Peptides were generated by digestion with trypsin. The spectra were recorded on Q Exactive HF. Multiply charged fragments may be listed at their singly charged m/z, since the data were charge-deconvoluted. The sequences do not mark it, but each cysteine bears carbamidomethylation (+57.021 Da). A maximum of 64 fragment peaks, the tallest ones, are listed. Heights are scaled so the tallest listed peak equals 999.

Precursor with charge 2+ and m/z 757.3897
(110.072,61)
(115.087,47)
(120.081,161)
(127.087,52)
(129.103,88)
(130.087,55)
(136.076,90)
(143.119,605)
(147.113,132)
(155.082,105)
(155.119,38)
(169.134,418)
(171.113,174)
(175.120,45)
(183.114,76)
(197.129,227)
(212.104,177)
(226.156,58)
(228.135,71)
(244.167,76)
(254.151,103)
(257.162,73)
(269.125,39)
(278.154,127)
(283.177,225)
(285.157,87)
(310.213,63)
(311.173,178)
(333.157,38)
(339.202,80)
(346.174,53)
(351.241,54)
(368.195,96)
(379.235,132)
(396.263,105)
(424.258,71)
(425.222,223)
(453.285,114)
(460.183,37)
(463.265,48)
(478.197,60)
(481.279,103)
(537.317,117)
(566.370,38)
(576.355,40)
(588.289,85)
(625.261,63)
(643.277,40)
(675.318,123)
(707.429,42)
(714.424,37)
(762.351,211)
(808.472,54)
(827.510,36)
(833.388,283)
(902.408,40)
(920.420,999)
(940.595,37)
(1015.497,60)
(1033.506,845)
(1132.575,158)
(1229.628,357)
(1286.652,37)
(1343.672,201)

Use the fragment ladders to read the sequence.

Since the precursor at m/z 757.3897 has charge 2+, its neutral mass is 1512.765 Da.

In the y series, reading runs from the C-terminus and begins at water plus a proton (19.018):
y1 147.113: +128.095 = K
y2 278.154: +131.041 = M
y3 425.222: +147.068 = F
y4 588.289: +163.067 = Y
y5 675.318: +87.029 = S
y6 762.351: +87.033 = S
y7 833.388: +71.037 = A
y8 920.420: +87.032 = S
y9 1033.506: +113.086 = L/I
y10 1132.575: +99.069 = V
y11 1229.628: +97.053 = P
y12 1286.652: +57.024 = G
y13 1343.672: +57.020 = G
Last y ion to whole peptide (MH+): 170.10 = perhaps A + V, or G + L/I (order unknown)

Starting from a proton (1.007), the b series reads from the N-terminus:
b2 171.113: +170.106 = perhaps A + V, or G + L/I (order unknown)
b3 228.135: +57.022 = G
b4 285.157: +57.022 = G
b6 481.279: +196.122 = perhaps P + V (order unknown)

Putting the steps together: <170.106>GGPVLSASSYFMK. This is not a full sequence. I and L are not distinguished.

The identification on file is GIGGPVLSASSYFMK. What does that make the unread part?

The gap of 170.106 is GI, calculated 170.106.
Peptide mass: 1512.765 Da (calculated).

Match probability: 99%
Marked peaks:
ion	m/z
Imm-F	120.08
internal GP-CO	127.09
y1-H2O	129.10
y1-NH3	130.09
Imm-Y	136.08
a2	143.12
y1	147.11
internal GP	155.08
internal PV-CO	169.13
b2	171.11
internal PV	197.13
internal GGP	212.10
b3	228.14
internal GPV	254.15
a4	257.16
y2	278.15
b4	285.16
internal PVL	310.21
internal GGPV	311.17
y3	425.22
a6	453.29
b6-H2O	463.27
b6	481.28
b7-H2O	576.36
y4	588.29
y5	675.32
y6	762.35
y7	833.39
y8-H2O	902.41
y8	920.42
y9-H2O	1015.50
y9	1033.51
y10	1132.58
y11	1229.63
y12	1286.65
y13	1343.67